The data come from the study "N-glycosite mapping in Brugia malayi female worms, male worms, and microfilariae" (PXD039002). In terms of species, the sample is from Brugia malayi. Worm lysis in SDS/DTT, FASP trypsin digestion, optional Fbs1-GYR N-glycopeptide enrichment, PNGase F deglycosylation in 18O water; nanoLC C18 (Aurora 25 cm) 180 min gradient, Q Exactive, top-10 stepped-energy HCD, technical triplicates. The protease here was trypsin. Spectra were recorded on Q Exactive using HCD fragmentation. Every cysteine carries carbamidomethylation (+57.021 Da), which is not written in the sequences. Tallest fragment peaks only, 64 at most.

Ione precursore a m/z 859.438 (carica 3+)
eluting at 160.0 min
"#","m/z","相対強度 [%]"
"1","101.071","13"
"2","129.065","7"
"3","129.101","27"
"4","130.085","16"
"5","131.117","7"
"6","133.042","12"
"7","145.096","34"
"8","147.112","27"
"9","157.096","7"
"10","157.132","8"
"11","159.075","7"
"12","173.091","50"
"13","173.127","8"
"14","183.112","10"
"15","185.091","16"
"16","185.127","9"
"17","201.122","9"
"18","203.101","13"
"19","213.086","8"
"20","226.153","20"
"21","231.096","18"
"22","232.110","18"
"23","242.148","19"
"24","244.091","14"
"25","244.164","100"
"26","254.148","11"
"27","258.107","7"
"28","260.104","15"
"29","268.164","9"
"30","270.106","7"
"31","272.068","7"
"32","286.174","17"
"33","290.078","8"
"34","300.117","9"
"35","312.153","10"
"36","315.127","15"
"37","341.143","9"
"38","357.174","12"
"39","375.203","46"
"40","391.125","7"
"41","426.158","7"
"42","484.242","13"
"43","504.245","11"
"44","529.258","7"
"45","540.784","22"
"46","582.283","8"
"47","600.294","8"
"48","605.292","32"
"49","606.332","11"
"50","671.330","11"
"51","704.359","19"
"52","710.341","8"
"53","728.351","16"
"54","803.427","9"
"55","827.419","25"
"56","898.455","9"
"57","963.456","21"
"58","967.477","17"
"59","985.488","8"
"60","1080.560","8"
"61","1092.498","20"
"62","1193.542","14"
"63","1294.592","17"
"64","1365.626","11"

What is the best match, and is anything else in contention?
TALQDAAGVASLLATTECVVTEMPK, probability 0.99

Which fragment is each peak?
244.16: y2, 173.09: b2, 375.20: y3, 145.10: a2, 605.29: y5, 147.11: y1, 129.10: y1-H2O, 827.42: b9, 963.46: y8, 226.15: y2-H2O, 1092.50: y9, 704.36: y6, 242.15: internal LQ, 232.11: internal CV-CO, 231.10: internal TE, 1294.59: y11, 286.17: b3, 967.48: b11-H2O, 185.09: internal TT-H2O, 728.35: b8, 130.09: y1-NH3, 315.13: internal QDA, 260.10: internal CV, 244.09: internal QD, 1193.54: y10, 203.10: internal TT, 101.07: imm Q, 357.17: internal LQD, 133.04: imm C(cam), 504.25: y4, 1365.63: y12, 671.33: b7, 183.11: internal SL-H2O, 201.12: internal SL, 185.13: internal AL, 803.43: y7, 898.46: b10, 268.16: b3-H2O, 290.08: internal EC, 600.29: b6, 157.13: internal AL-CO, 1080.56: b12-H2O, 582.28: b6-H2O, 710.34: b8-H2O, 985.49: b11, 173.13: internal SL-CO, 213.09: internal TE-H2O, 272.07: internal EC-H2O, 529.26: b5, 157.10: internal GV, 159.08: internal AS, 391.13: internal TEC, 129.07: internal AG, 258.11: internal DAA